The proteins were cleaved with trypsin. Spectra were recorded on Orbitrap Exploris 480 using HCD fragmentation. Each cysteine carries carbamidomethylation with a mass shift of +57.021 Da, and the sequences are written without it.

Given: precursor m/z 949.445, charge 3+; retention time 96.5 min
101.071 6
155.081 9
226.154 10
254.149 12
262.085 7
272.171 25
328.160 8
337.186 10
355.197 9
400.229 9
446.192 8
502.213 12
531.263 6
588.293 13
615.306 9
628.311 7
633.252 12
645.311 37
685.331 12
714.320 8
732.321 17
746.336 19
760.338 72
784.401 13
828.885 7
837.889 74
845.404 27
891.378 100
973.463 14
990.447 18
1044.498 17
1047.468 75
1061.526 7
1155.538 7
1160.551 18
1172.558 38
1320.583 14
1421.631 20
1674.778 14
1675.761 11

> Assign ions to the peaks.
891.378 is y8, 1047.468 is y10, 837.889 is y16++, 760.338 is y7, 1172.558 is b11, 645.311 is y6, 845.404 is b8, 272.171 is y2, 1421.631 is y13, 746.336 is b7, 1160.551 is y11, 990.447 is y9, 1044.498 is b10, 1320.583 is y12, 973.463 is b9, 1674.778 is y16, 588.293 is y5, 502.213 is b5, 254.149 is int. PGV, 355.197 is int. PGVT, 155.081 is int. PG, 400.229 is y3, 446.192 is y8++, 328.160 is int. QAQ, 262.085 is int. TC, 628.311 is int. PGVTCL, 828.885 is y16-H2O++, 1155.538 is b11-NH3, 101.071 is imm(Q)

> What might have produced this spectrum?
- ISGEDLMVQAQPGVTCLGVMN[+0.9840]GGMQPR (confidence 0.99)

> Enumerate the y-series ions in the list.
y2, y3, y5, y6, y7, y8, y9, y10, y11, y12, y13 and y16.

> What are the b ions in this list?
b5, b7, b8, b9, b10 and b11.

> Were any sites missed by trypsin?
There are none.